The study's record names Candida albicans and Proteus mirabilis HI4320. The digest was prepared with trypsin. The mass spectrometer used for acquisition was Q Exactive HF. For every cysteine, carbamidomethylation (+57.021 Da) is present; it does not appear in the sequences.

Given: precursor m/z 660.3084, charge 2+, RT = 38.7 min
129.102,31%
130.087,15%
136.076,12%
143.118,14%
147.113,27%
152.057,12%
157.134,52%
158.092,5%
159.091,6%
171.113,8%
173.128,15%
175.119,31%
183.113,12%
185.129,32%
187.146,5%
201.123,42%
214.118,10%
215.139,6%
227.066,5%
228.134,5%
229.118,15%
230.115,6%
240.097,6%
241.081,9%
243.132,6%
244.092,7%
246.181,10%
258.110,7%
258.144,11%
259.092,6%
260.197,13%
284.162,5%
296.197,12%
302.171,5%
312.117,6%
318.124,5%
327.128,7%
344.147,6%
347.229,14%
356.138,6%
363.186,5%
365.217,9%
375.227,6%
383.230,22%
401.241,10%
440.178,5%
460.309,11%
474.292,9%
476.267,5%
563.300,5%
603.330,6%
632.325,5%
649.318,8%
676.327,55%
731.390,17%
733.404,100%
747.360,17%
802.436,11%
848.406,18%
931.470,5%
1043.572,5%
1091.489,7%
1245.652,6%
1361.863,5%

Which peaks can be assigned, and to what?
158.092 (y1-17); 175.119 (y1); 201.123 (a2); 229.118 (b2); 318.124 (y2-17); 344.147 (b3); 676.327 (y5); 747.360 (y6); 848.406 (y7); 1091.489 (y9)

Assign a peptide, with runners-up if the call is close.
VEDQTAPMLCR [very strong]

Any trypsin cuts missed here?
The peptide contains none.

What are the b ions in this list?
b2 and b3.